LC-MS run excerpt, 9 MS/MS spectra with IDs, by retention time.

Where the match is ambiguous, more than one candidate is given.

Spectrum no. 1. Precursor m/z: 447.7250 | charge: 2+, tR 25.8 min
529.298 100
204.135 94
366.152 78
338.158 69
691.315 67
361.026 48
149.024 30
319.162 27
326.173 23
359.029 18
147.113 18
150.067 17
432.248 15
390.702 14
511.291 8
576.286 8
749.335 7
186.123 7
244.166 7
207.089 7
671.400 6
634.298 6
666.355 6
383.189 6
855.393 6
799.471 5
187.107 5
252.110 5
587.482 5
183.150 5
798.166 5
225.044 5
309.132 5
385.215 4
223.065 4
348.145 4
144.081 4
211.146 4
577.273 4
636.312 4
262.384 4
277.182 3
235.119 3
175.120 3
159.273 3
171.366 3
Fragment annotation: y1 +K = 147.113, y2 +G = 204.135, y3 +D = 319.162, y4 +L = 432.248, y5 +P = 529.298, y6 +H = 666.355, y8²⁺ +GG = 390.702, b5 = 366.152, b7 +PL = 576.286, b8 +D = 691.315, y2-H2O = 186.123, y2-NH3 = 187.107, y5-H2O = 511.291, b5-H2O = 348.145, a5 = 338.158, PL-CO internal = 183.150, PL internal = 211.146, HP internal = 235.119, GGH internal = 252.110, GGGH internal = 309.132, PLD internal = 326.173
Ranked matches:
1) GGGGHPLDGK - high
PTMs: none
Neutral mass: 893.435 Da

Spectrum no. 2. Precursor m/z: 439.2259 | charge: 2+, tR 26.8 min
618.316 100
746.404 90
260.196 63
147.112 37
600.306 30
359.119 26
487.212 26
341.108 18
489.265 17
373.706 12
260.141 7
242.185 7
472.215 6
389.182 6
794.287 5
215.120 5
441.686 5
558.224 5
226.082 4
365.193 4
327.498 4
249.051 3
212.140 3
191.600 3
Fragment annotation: y1 +K = 147.112, y2 +L = 260.196, y4 +ND = 489.265, y5 +E = 618.316, y6 +K = 746.404, y6²⁺ = 373.706, b2 +MK = 260.141, b3 +E = 389.182, y2-H2O = 242.185, y5-H2O = 600.306, y6-NH3²⁺ = 365.193, END-H2O internal = 341.108, END internal = 359.119, KEND internal = 487.212
Ranked matches:
1) MKENDLK - high
PTMs: none
Neutral mass: 876.437 Da

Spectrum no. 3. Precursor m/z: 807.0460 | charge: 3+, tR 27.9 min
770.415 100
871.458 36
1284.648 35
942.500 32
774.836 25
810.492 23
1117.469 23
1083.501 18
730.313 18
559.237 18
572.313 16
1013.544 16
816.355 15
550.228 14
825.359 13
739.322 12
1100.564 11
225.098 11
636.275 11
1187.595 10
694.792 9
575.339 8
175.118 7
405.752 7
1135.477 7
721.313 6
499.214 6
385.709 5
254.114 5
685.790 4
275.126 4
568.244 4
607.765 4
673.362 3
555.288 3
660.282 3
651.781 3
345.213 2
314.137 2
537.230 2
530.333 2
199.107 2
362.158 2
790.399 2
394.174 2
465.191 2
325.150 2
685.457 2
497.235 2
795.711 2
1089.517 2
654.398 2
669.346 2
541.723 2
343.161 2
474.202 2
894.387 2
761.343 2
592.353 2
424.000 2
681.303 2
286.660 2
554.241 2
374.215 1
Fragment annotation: y1 +R = 175.118, y4 +AGA = 374.215, y6 +PT = 572.313, y6²⁺ = 286.660, y7 +T = 673.362, y8 +P = 770.415, y8²⁺ = 385.709, y9 +T = 871.458, y10 +A = 942.500, y11 +A = 1013.544, y12 +S = 1100.564, y13 +S = 1187.595, y14 +P = 1284.648, b2 +HS = 225.098, b3 +H = 362.158, b4 +H = 499.214, b5 +H = 636.275, b8²⁺ +HSS = 474.202, b10 +ST = 1135.477, b10²⁺ = 568.244, b12²⁺ +PS = 660.282, b14²⁺ +SA = 739.322, b15²⁺ +A = 774.836, b16²⁺ +T = 825.359, y6-NH3 = 555.288, y22-NH3²⁺ = 1089.517, b8-H2O²⁺ = 465.191, b10-H2O = 1117.469, b10-H2O²⁺ = 559.237, b11-H2O²⁺ = 607.765, b13-H2O²⁺ = 694.792, b14-H2O²⁺ = 730.313, b16-H2O²⁺ = 816.355, TP internal = 199.107, HH internal = 275.126, PSSA internal = 343.161
Ranked matches:
1) HSHHHHSSSTPSSAATPTPTAGAR - high
PTMs: none
Neutral mass: 2418.116 Da

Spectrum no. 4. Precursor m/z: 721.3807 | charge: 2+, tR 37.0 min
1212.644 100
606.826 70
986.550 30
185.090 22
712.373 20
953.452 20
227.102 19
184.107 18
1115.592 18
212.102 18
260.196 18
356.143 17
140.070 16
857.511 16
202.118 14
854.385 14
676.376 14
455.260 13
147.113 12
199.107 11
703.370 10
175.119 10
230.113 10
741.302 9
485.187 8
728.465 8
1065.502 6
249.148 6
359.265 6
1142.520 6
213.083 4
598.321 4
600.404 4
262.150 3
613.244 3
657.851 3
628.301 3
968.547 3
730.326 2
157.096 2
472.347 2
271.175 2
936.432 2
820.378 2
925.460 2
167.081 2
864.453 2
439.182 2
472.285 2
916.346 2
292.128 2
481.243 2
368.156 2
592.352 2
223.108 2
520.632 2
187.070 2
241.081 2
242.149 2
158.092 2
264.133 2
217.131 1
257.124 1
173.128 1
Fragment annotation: y1 +K = 147.113, y2 +I = 260.196, y3 +V = 359.265, y4 +L = 472.347, y5 +Q = 600.404, y6 +Q = 728.465, y7 +E = 857.511, y8 +E = 986.550, y9 +E = 1115.592, y10 +P = 1212.644, y10²⁺ = 606.826, b2 +QT = 230.113, y8-H2O = 968.547, b2-H2O = 212.102, b4-NH3 = 439.182, a2 = 202.118, parent-H2O²⁺ = 712.373, TP internal = 199.107, PE internal = 227.102, QL internal = 242.149, QQ internal = 257.124, PEE internal = 356.143, PEEE internal = 485.187, PEEEQ internal = 613.244, PEEEQQ internal = 741.302
Ranked matches:
1) QTPEEEQQLVIK - high
PTMs: none
Taxon: Arabidopsis thaliana
Neutral mass: 1440.747 Da

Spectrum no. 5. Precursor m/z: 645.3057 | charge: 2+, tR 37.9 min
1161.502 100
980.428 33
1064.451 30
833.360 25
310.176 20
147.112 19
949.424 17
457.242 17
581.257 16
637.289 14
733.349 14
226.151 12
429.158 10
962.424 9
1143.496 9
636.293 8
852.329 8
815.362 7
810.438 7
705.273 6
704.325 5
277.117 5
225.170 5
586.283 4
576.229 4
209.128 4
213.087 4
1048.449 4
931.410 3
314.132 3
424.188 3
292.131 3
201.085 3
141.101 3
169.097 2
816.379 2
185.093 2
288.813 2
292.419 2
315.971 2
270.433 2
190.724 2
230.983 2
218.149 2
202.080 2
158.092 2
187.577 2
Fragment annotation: y1 +K = 147.112, y2 +Y = 310.176, y3 +F = 457.242, y4 +E = 586.283, y5 +F = 733.349, y7 +TD = 949.424, y8 +D = 1064.451, y9 +P = 1161.502, y9²⁺ = 581.257, b2 +KP = 226.151, b6 = 704.325, b7 +E = 833.360, b8 +F = 980.428, b9 +Y = 1143.496, y7-H2O = 931.410, b2-NH3 = 209.128, b7-H2O = 815.362, b8-H2O = 962.424, parent-H2O²⁺ = 636.293, PD-CO internal = 185.093, PD internal = 213.087, FE internal = 277.117, PDT internal = 314.132, PDTD internal = 429.158, PDTDF internal = 576.229, PDTDFE internal = 705.273
Ranked matches:
1) KPDTDFEFYK - high
PTMs: none
Taxon: Arabidopsis thaliana
Neutral mass: 1288.597 Da

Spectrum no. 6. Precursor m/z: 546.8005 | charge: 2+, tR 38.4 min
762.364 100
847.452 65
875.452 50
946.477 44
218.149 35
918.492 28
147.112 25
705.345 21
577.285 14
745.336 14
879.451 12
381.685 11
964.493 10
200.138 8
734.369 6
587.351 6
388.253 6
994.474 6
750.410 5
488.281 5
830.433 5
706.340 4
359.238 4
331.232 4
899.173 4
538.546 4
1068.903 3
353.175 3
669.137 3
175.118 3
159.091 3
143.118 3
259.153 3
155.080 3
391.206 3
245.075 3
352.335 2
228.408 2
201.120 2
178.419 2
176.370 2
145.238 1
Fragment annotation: y1 +K = 147.112, y2 +A = 218.149, y3 +I = 331.232, y4 +G = 388.253, b3 +RFS = 391.206, b4 +W = 577.285, b5 +Q = 705.345, b5²⁺ = 353.175, b6 +G = 762.364, b6²⁺ = 381.685, b7 +I = 875.452, b8 +A = 946.477, y2-H2O = 200.138, y2-NH3 = 201.120, b6-NH3 = 745.336, a6 = 734.369, a7 = 847.452, a8 = 918.492, imm(W) = 159.091
Ranked matches:
1) RFSWQGIAK - high
PTMs: none
Neutral mass: 1091.586 Da

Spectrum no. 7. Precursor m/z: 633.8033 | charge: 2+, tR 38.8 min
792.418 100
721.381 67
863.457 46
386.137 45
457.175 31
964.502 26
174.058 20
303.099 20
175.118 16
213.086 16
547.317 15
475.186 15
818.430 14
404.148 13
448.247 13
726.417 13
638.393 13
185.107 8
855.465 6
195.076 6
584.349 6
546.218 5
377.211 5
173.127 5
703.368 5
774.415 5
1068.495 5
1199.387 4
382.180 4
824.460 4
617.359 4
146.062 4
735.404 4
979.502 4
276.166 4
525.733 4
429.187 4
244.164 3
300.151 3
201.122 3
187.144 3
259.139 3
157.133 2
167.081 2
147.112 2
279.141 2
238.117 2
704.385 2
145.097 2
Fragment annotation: y1 +R = 175.118, y2 +T = 276.166, y3 +T = 377.211, y4 +A = 448.247, y5 +V = 547.317, y7 +SS = 721.381, y8 +A = 792.418, y9 +A = 863.457, y10 +T = 964.502, b1 +[Acetyl]-M = 174.058, b2 +E = 303.099, b3 +T = 404.148, b4 +A = 475.186, b5 +A = 546.218, y2-NH3 = 259.139, y7-H2O = 703.368, y8-H2O = 774.415, b3-H2O = 386.137, b4-H2O = 457.175, a1 = 146.062
Ranked matches:
1) [Acetyl]-METAASSVATTR - high
PTMs: acetylation on the N-terminus
Neutral mass: 1265.592 Da

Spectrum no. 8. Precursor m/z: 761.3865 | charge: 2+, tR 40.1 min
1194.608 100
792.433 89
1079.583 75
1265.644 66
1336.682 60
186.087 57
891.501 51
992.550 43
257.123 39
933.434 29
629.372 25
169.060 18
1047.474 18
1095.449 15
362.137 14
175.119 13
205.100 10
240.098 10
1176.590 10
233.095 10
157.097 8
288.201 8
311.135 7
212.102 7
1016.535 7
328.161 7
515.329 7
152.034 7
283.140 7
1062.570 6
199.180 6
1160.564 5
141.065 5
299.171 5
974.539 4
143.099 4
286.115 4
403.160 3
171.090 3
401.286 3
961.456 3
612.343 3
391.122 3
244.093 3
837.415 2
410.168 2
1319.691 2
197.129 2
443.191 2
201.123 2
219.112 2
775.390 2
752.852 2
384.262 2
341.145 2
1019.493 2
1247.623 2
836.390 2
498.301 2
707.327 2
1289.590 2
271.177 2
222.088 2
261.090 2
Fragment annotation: y1 +R = 175.119, y2 +I = 288.201, y3 +L = 401.286, y4 +N = 515.329, y5 +N = 629.372, y6 +Y = 792.433, y7 +V = 891.501, y8 +T = 992.550, y9 +S = 1079.583, y10 +D = 1194.608, y11 +A = 1265.644, y12 +A = 1336.682, b2 +GQ = 186.087, b3 +A = 257.123, b4 +A = 328.161, b5 +D = 443.191, y2-NH3 = 271.177, y3-NH3 = 384.262, y4-NH3 = 498.301, y5-NH3 = 612.343, y8-H2O = 974.539, y10-H2O = 1176.590, b2-NH3 = 169.060, b3-NH3 = 240.098, b4-NH3 = 311.135, TV internal = 201.123
Ranked matches:
1) GQAADSTVYNNLIR - high
PTMs: none
Neutral mass: 1520.758 Da

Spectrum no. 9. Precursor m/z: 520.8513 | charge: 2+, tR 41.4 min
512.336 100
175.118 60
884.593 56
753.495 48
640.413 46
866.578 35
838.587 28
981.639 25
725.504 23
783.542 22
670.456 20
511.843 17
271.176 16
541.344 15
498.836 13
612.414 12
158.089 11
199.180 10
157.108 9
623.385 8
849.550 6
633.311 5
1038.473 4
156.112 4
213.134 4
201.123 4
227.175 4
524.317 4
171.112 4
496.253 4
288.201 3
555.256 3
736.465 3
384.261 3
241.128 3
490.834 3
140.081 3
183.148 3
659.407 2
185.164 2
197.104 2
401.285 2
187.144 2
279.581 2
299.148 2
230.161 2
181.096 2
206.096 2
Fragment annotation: y1 +R = 175.118, y2 +L = 288.201, y3 +L = 401.285, y6 +GLV = 670.456, y7 +L = 783.542, y8 +T = 884.593, b5 = 541.344, b5²⁺ = 271.176, b6 +V = 640.413, b7 +L = 753.495, b8 +L = 866.578, y1-H2O = 157.108, y1-NH3 = 158.089, y3-NH3 = 384.261, b2-NH3 = 241.128, b5-NH3 = 524.317, b6-NH3 = 623.385, b7-NH3 = 736.465, b8-NH3 = 849.550, a2 = 230.161, a6 = 612.414, a7 = 725.504, a8 = 838.587, parent-H2O²⁺ = 511.843, parent-NH3²⁺ = 512.336, LG internal = 171.112, LL-CO internal = 199.180, LL internal = 227.175
Ranked matches:
1) RTLGLVLLR - high
PTMs: none
Neutral mass: 1039.688 Da

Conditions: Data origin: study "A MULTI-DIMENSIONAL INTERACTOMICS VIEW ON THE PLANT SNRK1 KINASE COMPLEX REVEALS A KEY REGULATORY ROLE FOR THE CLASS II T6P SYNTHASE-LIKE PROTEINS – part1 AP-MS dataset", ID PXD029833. Sampled organism(s): Arabidopsis thaliana. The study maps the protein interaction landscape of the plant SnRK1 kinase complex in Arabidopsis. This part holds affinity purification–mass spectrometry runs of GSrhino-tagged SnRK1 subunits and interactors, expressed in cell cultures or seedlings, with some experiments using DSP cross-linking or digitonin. The peptides result from digestion with trypsin.